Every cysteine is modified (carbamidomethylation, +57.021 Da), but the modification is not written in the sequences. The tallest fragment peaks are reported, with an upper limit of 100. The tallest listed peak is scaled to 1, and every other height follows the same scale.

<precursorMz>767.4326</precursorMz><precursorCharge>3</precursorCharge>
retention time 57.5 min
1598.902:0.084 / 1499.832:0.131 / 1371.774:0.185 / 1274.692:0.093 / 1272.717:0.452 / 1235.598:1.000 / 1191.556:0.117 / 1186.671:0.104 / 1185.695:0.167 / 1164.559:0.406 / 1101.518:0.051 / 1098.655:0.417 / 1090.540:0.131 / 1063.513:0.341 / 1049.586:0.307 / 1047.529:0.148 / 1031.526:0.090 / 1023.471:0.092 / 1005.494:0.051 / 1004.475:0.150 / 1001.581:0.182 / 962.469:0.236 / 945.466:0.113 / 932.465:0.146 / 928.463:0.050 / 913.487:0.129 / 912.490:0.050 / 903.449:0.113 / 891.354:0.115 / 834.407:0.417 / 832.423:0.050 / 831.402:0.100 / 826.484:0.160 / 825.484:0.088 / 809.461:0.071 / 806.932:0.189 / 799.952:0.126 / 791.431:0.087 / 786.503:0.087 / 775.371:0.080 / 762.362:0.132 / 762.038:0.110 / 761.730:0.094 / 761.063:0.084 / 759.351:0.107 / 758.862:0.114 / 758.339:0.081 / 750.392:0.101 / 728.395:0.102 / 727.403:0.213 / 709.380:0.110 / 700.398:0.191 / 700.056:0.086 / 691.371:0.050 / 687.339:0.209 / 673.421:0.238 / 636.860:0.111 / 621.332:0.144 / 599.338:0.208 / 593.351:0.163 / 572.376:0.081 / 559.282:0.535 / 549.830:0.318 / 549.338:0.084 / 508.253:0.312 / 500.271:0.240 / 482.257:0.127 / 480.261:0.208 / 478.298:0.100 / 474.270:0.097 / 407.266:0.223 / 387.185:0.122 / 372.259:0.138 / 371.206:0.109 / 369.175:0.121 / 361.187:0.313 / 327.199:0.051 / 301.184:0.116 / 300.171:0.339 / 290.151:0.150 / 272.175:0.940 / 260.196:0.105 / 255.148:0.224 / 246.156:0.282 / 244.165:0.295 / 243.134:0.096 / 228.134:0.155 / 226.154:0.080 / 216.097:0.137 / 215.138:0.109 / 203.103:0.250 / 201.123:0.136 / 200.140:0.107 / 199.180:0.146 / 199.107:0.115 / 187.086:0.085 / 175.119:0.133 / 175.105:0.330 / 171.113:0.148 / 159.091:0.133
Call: TTPTSTIVQVSSPNTLTSIKPK
Match probability: 90%
PTMs: none
Chemical formula: C100H174N26O35
Calculated mass: 2299.2635 Da
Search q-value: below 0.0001
Observed mass: 2299.276 Da
Identified fragments: y2 244.165 | y3 372.259 | y5 572.376 | y6 673.421 | y7 786.503 | y9 1001.581 | y10 1098.655 | y10^2 549.830 | y11 1185.695 | y11^2 593.351 | y12 1272.717 | y12^2 636.860 | y13 1371.774 | y14 1499.832 | y15 1598.902 | y15^2 799.952 | y20^2 1049.586 | y20^3 700.056 | b2 203.103 | y2-H2O 226.154 | y15-NH3^2 791.431 | a2 175.105 | internal VQV 327.199 | internal TPTS 387.185 | internal PTSTI 500.271 | internal PTSTIV 599.338

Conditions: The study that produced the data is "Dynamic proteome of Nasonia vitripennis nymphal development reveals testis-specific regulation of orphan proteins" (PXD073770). The specimen is from Nasonia vitripennis. Peptides were produced with trypsin as the protease. Mass spectrometer: Q Exactive HF.